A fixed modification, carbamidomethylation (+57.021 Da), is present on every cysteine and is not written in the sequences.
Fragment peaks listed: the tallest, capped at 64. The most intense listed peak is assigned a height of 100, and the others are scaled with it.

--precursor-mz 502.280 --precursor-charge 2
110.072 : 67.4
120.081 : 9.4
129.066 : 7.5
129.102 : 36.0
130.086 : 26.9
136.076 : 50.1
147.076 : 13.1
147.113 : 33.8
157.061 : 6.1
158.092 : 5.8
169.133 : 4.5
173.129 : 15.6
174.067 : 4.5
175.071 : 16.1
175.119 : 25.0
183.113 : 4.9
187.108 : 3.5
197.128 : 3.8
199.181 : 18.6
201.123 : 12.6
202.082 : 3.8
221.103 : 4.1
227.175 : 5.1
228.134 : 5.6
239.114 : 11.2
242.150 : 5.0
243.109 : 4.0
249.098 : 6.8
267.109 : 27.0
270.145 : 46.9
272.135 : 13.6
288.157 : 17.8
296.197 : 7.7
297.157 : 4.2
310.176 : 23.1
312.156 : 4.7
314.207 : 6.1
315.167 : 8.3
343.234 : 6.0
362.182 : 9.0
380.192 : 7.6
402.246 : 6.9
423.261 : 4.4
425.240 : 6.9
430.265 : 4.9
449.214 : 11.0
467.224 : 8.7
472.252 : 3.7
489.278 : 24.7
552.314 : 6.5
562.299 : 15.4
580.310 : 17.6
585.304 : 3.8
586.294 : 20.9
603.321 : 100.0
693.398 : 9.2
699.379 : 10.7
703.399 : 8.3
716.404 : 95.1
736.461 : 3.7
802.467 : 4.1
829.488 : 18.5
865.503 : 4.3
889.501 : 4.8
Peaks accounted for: y5 at 603.321, y6 at 716.404, b3-H2O at 270.145, y1 at 175.119, y4 at 489.278, y5-NH3 at 586.294, internal II-CO at 199.181, y7 at 829.488, b3 at 288.157, b2 at 175.071, internal SI-CO at 173.129, y2-NH3 at 272.135, a2 at 147.076, internal SI at 201.123, y6-NH3 at 699.379, internal INS at 315.167, internal SII-H2O at 296.197, y3 at 402.246, internal SII at 314.207, b2-H2O at 157.061, y1-NH3 at 158.092, internal IN at 228.134, internal II at 227.175, internal SI-H2O at 183.113, internal INS-H2O at 297.157, internal NS at 202.082, y4-NH3 at 472.252
Assignment: SSIINSLNR [99%]
PTMs: none
Monoisotopic mass: 1002.5458 Da
Explained intensity: 52%
Bond coverage: 6 of 8
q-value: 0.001
Neutral mass: 1002.545 Da

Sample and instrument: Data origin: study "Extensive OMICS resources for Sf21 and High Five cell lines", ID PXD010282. Species in the dataset: Spodoptera frugiperda and Trichoplusia ni. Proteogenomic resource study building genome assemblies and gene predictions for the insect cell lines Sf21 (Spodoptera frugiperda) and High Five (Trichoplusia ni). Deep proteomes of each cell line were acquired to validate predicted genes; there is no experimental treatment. Sample details: strain: Sf21; material: cells; extract: tryptic peptides, high pH reversed-phase prefractionated; method: MaxQuant Andromeda peak list, HCD FTMS. Protein digestion was performed with trypsin. The peak lists were processed by MaxQuant, which moves fragments of known charge to their 1+ m/z.